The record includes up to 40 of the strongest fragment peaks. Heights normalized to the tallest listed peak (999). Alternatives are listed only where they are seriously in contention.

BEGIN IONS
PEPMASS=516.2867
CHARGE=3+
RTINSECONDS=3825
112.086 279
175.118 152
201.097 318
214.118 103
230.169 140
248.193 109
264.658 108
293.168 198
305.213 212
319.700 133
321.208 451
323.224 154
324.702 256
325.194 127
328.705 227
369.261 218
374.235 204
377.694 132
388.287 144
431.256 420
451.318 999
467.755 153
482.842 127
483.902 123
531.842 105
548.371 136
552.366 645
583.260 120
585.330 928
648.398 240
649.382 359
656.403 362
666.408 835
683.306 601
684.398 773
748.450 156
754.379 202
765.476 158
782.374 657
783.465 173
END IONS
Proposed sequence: (+304.21)-S(+79.97)GPGVVNTK(+304.21)
Match confidence: firm
Share of listed intensity explained: 67%
Interpreted peaks:
- 451.318: y1 +K(+304.21)
- 552.366: y2 +T
- 666.408: y3 +N
- 765.476: y4 +V
- 683.306: b4
- 782.374: b5 +V
- 648.398: y3-H2O
- 649.382: y3-NH3
- 324.702: y3-H2O 2+
- 325.194: y3-NH3 2+
- 748.450: y4-NH3
- 374.235: y4-H2O 2+
- 431.256: b2-H3PO4
- 585.330: b4-H3PO4
- 684.398: b5-H3PO4
- 783.465: b6-H3PO4
- 754.379: a5
- 214.118: int. VN
- 305.213: whole tag

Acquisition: Sample details: fraction: 1. Proteins were proteolysed with trypsin. Fragmentation was done with HCD.